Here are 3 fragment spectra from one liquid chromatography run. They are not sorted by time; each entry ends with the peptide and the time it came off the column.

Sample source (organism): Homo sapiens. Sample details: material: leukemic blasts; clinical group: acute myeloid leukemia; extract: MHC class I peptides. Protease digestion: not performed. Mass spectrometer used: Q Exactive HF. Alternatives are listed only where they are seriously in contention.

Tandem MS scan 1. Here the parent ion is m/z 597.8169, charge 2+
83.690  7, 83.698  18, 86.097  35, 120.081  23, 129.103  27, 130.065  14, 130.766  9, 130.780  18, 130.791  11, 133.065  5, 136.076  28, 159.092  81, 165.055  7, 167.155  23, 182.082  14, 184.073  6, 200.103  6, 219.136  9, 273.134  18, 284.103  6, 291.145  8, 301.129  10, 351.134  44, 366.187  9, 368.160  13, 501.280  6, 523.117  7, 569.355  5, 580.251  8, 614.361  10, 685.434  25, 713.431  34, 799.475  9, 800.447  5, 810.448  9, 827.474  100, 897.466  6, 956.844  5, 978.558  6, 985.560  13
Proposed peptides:
* KRSELVNWY: near certain
Peak annotations: 86.097 = imm. L/I, 136.076 = imm. Y, 159.092 = imm. W, 182.082 = y(1), 273.134 = NW-CO internal, 301.129 = NW internal, 368.160 = y(2), 501.280 = b(4), 614.361 = b(5), 685.434 = a(6), 713.431 = b(6), 799.475 = a(7), 810.448 = b(7)-NH3, 827.474 = b(7)
RT (min): 68.9

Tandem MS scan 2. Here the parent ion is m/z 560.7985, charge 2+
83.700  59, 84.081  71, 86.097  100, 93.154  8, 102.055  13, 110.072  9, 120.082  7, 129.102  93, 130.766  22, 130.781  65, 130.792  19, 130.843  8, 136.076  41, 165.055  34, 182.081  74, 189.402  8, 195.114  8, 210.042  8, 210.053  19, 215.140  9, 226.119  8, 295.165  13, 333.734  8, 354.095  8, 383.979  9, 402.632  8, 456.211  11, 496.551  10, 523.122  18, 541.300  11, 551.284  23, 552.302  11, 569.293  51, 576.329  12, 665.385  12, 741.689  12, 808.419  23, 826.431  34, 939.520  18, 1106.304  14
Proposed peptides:
* TPEQIEKIY: very likely
Peak annotations: 84.081 = imm. K-NH3, 86.097 = imm. L/I, 102.055 = imm. E, 136.076 = imm. Y, 182.081 = y(1), 295.165 = y(2), 456.211 = b(4), 541.300 = a(5), 551.284 = b(5)-H2O, 552.302 = y(4), 569.293 = b(5), 665.385 = y(5), 808.419 = b(7)-H2O, 826.431 = b(7), 939.520 = b(8)
RT (min): 61.7

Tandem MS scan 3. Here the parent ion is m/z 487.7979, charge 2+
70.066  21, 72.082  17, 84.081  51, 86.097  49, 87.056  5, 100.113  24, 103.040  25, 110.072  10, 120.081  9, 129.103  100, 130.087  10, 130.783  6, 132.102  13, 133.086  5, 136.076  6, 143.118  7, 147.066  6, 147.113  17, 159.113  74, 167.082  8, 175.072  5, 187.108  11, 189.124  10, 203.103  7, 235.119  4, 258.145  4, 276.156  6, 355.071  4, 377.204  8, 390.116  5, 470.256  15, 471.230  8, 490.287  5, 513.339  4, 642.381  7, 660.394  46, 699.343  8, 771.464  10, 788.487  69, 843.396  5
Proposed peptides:
* SVKGLLTEK: near certain
Peak annotations: 72.082 = imm. V, 84.081 = imm. K-NH3, 86.097 = imm. L/I, 129.103 = y(1)-H2O, 130.087 = y(1)-NH3, 147.113 = y(1), 159.113 = a(2), 187.108 = b(2), 258.145 = y(2)-H2O, 276.156 = y(2), 377.204 = y(3), 490.287 = y(4), 642.381 = y(6)-H2O, 660.394 = y(6), 771.464 = y(7)-NH3, 788.487 = y(7)
RT (min): 42.8